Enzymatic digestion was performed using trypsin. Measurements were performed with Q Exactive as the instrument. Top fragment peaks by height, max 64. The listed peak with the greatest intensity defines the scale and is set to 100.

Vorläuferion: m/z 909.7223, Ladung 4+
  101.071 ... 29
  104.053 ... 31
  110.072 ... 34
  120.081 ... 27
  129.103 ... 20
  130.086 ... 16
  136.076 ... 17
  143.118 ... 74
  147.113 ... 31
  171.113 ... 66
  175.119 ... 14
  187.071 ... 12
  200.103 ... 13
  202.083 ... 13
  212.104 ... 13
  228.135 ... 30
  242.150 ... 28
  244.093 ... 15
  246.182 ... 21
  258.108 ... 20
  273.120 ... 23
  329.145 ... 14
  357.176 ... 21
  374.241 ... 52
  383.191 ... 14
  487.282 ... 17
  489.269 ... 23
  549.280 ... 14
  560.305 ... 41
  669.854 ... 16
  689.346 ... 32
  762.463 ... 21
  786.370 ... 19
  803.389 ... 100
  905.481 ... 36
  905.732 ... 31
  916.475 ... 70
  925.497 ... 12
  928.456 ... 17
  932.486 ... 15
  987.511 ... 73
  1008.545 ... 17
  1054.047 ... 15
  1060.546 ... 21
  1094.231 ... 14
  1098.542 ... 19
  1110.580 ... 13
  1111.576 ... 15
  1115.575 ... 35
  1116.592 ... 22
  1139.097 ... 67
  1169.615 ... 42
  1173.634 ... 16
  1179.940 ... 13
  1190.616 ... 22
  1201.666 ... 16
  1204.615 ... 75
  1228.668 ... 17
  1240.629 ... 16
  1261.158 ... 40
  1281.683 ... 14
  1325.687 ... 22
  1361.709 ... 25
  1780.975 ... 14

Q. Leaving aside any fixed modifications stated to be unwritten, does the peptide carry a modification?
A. No, none.

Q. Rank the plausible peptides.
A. VAGEAISRPVVSDGMVLVHTSNGMLQALNEADGAVK (confident)

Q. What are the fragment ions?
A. 101.071: imm(Q), 104.053: imm(M), 110.072: imm(H), 129.103: y1-H2O, 130.086: y1-NH3, 143.118: a2, 147.113: y1, 171.113: b2, 187.071: int. GE, 200.103: int. QA, 228.135: b3, 242.150: int. LQ, 244.093: int. NE, 246.182: y2, 258.108: int. AGE, 329.145: int. AGEA, 357.176: b4, 374.241: y4, 489.269: y5, 549.280: y11-H2O 2+, 560.305: y6, 669.854: b14 2+, 689.346: y7, 786.370: y8-NH3, 803.389: y8, 916.475: y9, 928.456: y18 2+, 987.511: y10, 1098.542: y11-NH3, 1110.580: b22 2+, 1115.575: y11, 1139.097: b23 2+, 1204.615: b24 2+, 1228.668: y12, 1261.158: b25 2+, 1281.683: b13, 1780.975: b18
Looks chimeric with: NSAIASTIGLVDMAAQAGK (2+, m/z 909.48): 202.083: b2, 273.120: b3, 1060.546: y11, 1173.634: y12, 1361.709: y14